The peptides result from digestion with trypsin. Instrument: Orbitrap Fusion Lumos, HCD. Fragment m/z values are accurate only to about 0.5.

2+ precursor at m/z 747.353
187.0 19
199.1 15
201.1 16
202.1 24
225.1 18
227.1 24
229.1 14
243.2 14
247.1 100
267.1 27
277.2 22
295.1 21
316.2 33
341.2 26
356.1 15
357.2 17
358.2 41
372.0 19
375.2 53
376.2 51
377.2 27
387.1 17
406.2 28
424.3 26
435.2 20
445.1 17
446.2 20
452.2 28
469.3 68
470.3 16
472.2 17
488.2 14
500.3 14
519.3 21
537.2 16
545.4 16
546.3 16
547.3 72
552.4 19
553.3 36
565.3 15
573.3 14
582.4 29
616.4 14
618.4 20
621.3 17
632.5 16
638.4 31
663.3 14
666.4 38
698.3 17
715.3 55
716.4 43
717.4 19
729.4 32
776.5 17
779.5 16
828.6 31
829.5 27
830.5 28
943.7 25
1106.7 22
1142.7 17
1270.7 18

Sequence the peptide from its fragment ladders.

The neutral mass is 1492.691 Da for the 2+ precursor at m/z 747.353.

Series: y; read from: C-terminus; start: water plus a proton (19.018):
y2 247.1: +228.1 = a mass that would fit D + L/I, or E + V, or M + P, or N + N
y3 375.2: +128.1 = K/Q
y5 618.4: +243.2 = a mass that would fit D + K/Q, or E + N, or G + W, or R + S
y6 715.3: +96.9 = P
y7 828.6: +113.3 = L/I
Last y -> MH+ (whole peptide): 665.1 = a gap that this step does not resolve

Series: b; read from: N-terminus; start: a proton (1.007):
b2 295.1: +294.1 = a mass that would fit F + F, or F + M(+15.99), or M + Y, or M(+15.99) + M(+15.99)
b3 424.3: +129.2 = E
b4 553.3: +129.0 = E
b5 666.4: +113.1 = L/I
b6 779.5: +113.1 = L/I

The steps fix {294.1}EELLP{243.2}(K/Q){228.1}, where a mass stands for residues that they leave open. I and L are not distinguished.

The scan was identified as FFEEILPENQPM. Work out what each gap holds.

294.1: FF, 294.137 by calculation
243.2: EN, 243.086 by calculation
228.1: PM, 228.093 by calculation
The whole peptide comes to 1492.691 Da, against 1492.691 measured.

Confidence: 99%
Assignments: 229.1 [y2-18] | 247.1 [y2] | 267.1 [a2] | 277.2 [b2-18] | 295.1 [b2] | 357.2 [y3-18] | 375.2 [y3] | 406.2 [b3-18] | 424.3 [b3] | 472.2 [y4-17] | 553.3 [b4] | 618.4 [y5] | 666.4 [b5] | 698.3 [y6-17] | 715.3 [y6] | 779.5 [b6] | 828.6 [y7]